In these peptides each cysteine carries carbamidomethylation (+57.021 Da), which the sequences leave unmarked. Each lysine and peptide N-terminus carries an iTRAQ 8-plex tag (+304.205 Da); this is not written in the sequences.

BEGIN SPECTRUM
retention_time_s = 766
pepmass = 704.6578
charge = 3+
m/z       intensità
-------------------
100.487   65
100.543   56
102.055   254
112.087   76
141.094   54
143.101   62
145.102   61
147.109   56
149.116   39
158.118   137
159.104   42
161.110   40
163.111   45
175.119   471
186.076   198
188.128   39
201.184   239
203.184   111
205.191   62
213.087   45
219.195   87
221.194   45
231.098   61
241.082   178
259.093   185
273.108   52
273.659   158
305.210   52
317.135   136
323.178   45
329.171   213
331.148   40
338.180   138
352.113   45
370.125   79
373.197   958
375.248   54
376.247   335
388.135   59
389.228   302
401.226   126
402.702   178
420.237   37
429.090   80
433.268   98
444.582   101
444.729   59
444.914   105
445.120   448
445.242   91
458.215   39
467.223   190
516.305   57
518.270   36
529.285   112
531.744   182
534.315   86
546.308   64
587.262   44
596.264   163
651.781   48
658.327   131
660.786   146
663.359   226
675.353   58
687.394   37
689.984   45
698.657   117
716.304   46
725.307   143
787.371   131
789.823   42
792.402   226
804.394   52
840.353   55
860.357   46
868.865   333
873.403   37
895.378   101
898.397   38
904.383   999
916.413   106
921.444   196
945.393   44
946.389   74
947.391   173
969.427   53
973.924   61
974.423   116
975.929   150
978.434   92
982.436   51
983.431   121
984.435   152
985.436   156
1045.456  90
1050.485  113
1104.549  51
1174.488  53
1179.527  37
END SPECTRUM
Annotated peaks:
mz,ion
175.119,y1
546.308,y4
273.659,y4++
675.353,y5
338.180,y5++
804.394,y6
402.702,y6++
467.223,y7++
531.744,y8++
596.264,y9++
660.786,y10++
725.307,y11++
789.823,y12++
840.353,y13++
868.865,y14++
376.247,b1
433.268,b2
534.315,b3
663.359,b4
792.402,b5
921.444,b6
1050.485,b7
1179.527,b8
969.427,b14++
401.226,y3-NH3
529.285,y4-NH3
658.327,y5-NH3
329.171,y5-H2O++
787.371,y6-NH3
916.413,y7-NH3
458.215,y7-H2O++
1045.456,y8-NH3
1174.488,y9-NH3
587.262,y9-H2O++
651.781,y10-H2O++
716.304,y11-H2O++
860.357,y14-NH3++
516.305,b3-H2O
698.657,precursor-H2O+++
213.087,int TE-H2O
231.098,int TE
241.082,int EE-H2O
259.093,int EE
370.125,int EEE-H2O
388.135,int EEE
102.055,imm. E
112.087,imm. R-NH3
305.210,whole tag
Likeliest peptide: AGTEEEEEEEEQSRR (99%)
Monoisotopic mass: 2110.9558 Da
Error: -2.0 ppm
Observed mass: 2110.952 Da

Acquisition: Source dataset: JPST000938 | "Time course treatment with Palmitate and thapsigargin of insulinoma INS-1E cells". The sample was taken from Rattus rattus. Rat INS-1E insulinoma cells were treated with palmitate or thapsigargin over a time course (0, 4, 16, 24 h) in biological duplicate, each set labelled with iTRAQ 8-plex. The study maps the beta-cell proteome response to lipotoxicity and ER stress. Recorded for this sample: material: INS-1E insulinoma cells; strain: INS-1E. The proteins were cleaved with trypsin. The measurements used LTQ Orbitrap Velos as the mass spectrometer and HCD for fragmentation.